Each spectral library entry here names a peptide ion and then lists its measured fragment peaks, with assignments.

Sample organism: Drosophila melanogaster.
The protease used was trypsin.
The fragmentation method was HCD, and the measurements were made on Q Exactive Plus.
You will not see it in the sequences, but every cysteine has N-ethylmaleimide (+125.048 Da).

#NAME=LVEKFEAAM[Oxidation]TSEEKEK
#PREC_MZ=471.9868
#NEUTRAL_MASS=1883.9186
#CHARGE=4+
Ion m/z    Abundance  Ion
================================
185.165    999        a2
552.259    381
850.415    356        y7
749.368    343        y6
240.134    325
757.494    298
185.129    291
708.322    280        y12^2
157.134    240
644.409    220
213.160    215        b2
147.113    214        y1
591.286    206        y15^3
828.529    196
258.145    194        y2-H2O
159.077    187
772.370    187        y13^2
662.336    186        y5
201.124    165        int(VE-CO)
533.293    163        y4
600.799    157
130.086    148        y1-NH3
569.953    147
521.243    147
676.327    139        y12-CH4SO^2
546.255    133
379.251    128
558.262    126        y14^3
658.318    124
530.926    115
570.270    115        y10^2
414.769    113
229.118    92         int(VE)
404.250    92         y3
731.370    91
277.118    88         int(FE)
499.229    87         y8^2
534.749    85         y9^2
175.119    82
222.124    80
699.819    77
997.449    76         y8
525.258    76
405.214    74         int(EKF)
276.156    74         y2
585.288    74
348.156    70         int(FEA)
136.076    69
587.283    69
775.397    69
249.123    68         int(FE-CO)
564.284    68
568.774    67
836.889    66         y14^2
625.786    66         y11-H2O^2
416.263    66
530.367    65
635.291    64
463.728    63
275.208    62
515.584    61
303.177    61
425.712    60         y7^2
1041.480   58
//
Certainty: very strong, 99%

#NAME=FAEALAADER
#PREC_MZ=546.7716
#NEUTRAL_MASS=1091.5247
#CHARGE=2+
Ion m/z    Abundance  Ion
================================
86.097     999        L/I immonium
120.081    733        F immonium
431.273    452
191.118    430        a2
219.113    410        b2
561.263    393        y5
129.102    365
304.162    353        y2
874.427    337        y8
84.081     298
674.345    289        b7
136.076    286
267.116    268
745.384    264        y7
147.113    252
175.119    243        y1
104.053    201
110.072    185
242.150    174
850.443    168
490.227    166        y4
84.045     165        E-H2O immonium
102.055    162        E immonium
348.156    160        b3
778.375    142
201.087    134        int(AE)
419.190    130        b4
130.086    121
303.177    102
418.205    102
563.800    99
945.466    97         y9
131.118    97
157.134    96         int(AL-CO)
249.160    95
215.066    92
187.144    84
222.095    80
649.379    75
272.124    73         int(AEA)
101.071    73
226.119    71
244.166    70
97.168     69
277.155    66
201.124    66
186.124    66
288.203    65
856.417    64         y8-H2O
112.087    64         R-NH3 immonium
225.124    63
129.066    63
687.379    61
276.167    58
215.139    57
185.129    54         int(AL)
197.128    54
621.320    53
227.103    52
240.098    52
212.103    49
532.303    48
529.272    47
286.140    45
//
Certainty: very strong, 99%

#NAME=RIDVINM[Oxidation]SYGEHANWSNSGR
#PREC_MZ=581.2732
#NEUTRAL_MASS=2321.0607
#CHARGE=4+
Ion m/z    Abundance  Ion
================================
484.288    999        b4
575.647    596
597.372    494        b5
689.301    450        y12^2
732.816    450        y13^2
385.220    436        b3
607.769    433        y11^2
711.416    422        b6
575.317    384
520.247    323        y5
891.406    310        y8
820.370    299        y7
514.737    235        y9^2
433.215    222        y4
706.327    192        y6
429.729    152        b7^2
175.119    151        y1
795.436    146
806.334    139        y14^2
561.266    120
418.734    118
723.809    117        y13-H2O^2
854.840    109        y15-NH3^2
660.368    109
556.765    105
561.017    103
569.377    96         a5
1028.462   91         y9
743.403    87
185.165    84         int(VI-CO)
887.495    82
599.258    81         y11-NH3^2
774.334    80         y14-CH4SO^2
614.397    76
569.641    75
863.358    71         y15^2
831.355    68         y15-CH4SO^2
800.366    66         b14-NH3^2
223.108    66
319.172    66         y3
324.130    63         int(GEH)
763.894    61
262.086    61         int(NM[Oxidation])
397.730    59
709.435    58
823.344    56
543.221    55
240.134    53
356.211    52         b6^2
557.814    51
213.160    50         int(VI)
680.787    49         y12-NH3^2
573.317    49
556.515    47
1214.537   47         y11
678.880    46
694.294    45
228.135    43         int(IN)
822.843    43
531.326    42
710.373    42
1015.555   40
209.103    40         int(HA)
858.455    39         b7
//
Certainty: very strong, 99%

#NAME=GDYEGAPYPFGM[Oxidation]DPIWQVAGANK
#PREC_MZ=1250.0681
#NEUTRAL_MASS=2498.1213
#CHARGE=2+
Ion m/z    Abundance  Ion
================================
1646.800   999        y15
953.962    878        y17^2
823.904    786        y15^2
1083.595   621        y10
1906.916   483        y17
460.252    453        y5
389.214    399        y4
593.220    362        b6
873.457    326        y8
1582.801   322        y15-CH4SO
1402.679   320        y13
853.337    279        b8
412.147    258
559.320    246        y6
261.156    215        y2
433.172    207
564.213    203        int(PFGM[Oxidation]D)
824.328    194
687.379    180        y7
1842.915   179        y17-CH4SO
1251.706   167
575.209    159        b6-H2O
1198.621   152        y11
233.129    138        int(PY-CO)
565.224    124        a6
921.962    123        y17-CH4SO^2
293.113    110        int(YE)
989.483    102        y18^2
261.124    102        int(PY)
791.905    100        y15-CH4SO^2
1338.683   99         y13-CH4SO
1034.468   98
711.260    92
301.114    89
226.119    85         int(GAP)
350.135    85         int(YEG)
1017.988   82         y19^2
835.326    81         b8-H2O
905.436    76         y16^2
1554.328   76
1097.452   74         b10
1809.869   74         y16
690.272    73         b7
548.198    72
332.193    70         y3
670.353    70         y7-NH3
1088.489   67
421.172    66         int(YEGA)
1629.779   62         y15-NH3
491.176    61
640.226    59
774.350    59
1550.751   59         y14+i
1422.194   57
1518.716   55
1549.742   54         y14
725.275    53
500.215    53
856.452    52
547.215    50
182.978    49
505.244    49         int(PYPF)
945.449    47         y17-NH3^2
1421.716   46
//
Certainty: very strong, 99%